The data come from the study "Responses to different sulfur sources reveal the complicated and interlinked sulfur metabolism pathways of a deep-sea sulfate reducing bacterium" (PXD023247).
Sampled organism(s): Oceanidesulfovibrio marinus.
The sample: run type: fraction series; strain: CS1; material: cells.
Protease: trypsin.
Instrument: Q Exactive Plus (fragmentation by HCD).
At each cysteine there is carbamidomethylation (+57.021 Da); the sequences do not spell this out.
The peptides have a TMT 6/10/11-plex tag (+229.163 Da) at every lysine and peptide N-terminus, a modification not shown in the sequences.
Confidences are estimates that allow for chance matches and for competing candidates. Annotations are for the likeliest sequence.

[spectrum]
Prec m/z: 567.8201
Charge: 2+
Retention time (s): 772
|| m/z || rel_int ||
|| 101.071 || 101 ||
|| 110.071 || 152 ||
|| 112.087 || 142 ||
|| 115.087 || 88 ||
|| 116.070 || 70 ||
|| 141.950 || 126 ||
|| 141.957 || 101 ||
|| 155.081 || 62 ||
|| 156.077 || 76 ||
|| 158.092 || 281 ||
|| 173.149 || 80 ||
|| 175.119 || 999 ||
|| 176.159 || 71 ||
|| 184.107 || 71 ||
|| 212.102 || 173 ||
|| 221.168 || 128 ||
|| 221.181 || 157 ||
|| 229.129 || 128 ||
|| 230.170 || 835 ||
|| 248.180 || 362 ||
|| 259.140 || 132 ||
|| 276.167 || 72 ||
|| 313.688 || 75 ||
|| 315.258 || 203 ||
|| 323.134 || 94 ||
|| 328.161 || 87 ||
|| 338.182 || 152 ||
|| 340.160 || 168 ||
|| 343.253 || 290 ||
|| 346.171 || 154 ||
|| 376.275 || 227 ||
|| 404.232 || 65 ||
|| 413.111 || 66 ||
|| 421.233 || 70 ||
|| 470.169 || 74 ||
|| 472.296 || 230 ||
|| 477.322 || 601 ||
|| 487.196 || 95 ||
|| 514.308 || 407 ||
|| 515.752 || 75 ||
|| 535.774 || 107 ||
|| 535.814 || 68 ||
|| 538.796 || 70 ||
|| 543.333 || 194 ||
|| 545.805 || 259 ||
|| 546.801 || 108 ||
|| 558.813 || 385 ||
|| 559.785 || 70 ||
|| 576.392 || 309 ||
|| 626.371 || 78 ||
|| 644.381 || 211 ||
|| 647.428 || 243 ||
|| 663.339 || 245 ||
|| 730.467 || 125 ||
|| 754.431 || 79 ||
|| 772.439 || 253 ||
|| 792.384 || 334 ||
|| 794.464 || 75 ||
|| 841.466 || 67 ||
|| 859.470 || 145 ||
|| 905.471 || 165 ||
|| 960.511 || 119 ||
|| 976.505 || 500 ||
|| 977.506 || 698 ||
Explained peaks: 175.119 y1+; 276.167 y2+; 663.339 y6+; 792.384 y7+; 343.253 b1+; 472.296 b2+; 543.333 b3+; 644.381 b4+; 772.439 b5+; 859.470 b6+; 960.511 b7+; 158.092 y1-NH3+; 259.140 y2-NH3+; 346.171 y3-NH3+; 626.371 b4-H2O+; 754.431 b5-H2O+; 841.466 b6-H2O+; 315.258 a1+; 558.813 p-H2O++; 101.071 Q immonium; 112.087 R-NH3 immonium; 230.170 tag ion
Peptide: LEATQSTR, probability 0.99
Modified residues: only the fixed ones; Molecular formula: C44[13C]4H84N13[15N]O17; Calculated monoisotopic mass: 1133.6243 Da; Mass error: +1.1 ppm; Intensity explained: 45%; Source protein: Chemotaxis protein (DQK91_13875, A0A6P1ZE19); Organism: Oceanidesulfovibrio marinus; Order not fixed by the main ion series: none